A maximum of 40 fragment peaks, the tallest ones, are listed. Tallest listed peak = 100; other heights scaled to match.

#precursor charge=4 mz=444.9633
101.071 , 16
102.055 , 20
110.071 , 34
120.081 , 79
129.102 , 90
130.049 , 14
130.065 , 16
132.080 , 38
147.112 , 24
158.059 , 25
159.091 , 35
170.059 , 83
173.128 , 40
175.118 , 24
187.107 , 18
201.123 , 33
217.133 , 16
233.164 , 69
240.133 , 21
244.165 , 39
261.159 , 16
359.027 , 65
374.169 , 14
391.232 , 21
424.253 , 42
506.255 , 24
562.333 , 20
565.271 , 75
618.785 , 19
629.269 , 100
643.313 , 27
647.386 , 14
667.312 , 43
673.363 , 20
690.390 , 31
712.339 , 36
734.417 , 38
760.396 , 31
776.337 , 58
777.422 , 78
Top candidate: WEKPFEMK[Carboxymethyl]HTTER
Estimated confidence: 35%
Close rivals: anything else [65%]
Precursor neutral mass: 1775.824 Da
Assigned peaks: [(102.055, "imm. E"), (110.071, "imm. H"), (120.081, "imm. F"), (159.091, "imm. W"), (175.118, "y1"), (506.255, "y4"), (618.785, "y9++"), (643.313, "y5"), (667.312, "y10++")]

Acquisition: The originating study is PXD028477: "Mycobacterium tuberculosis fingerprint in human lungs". Organisms in this study: Homo sapiens and Mycobacterium tuberculosis H37Rv. Recorded for this sample: material: exhaled breath condensate; extract: total protein, trypsin digest. The proteins had been digested by trypsin. The mass spectrometer was Q Exactive HF-X.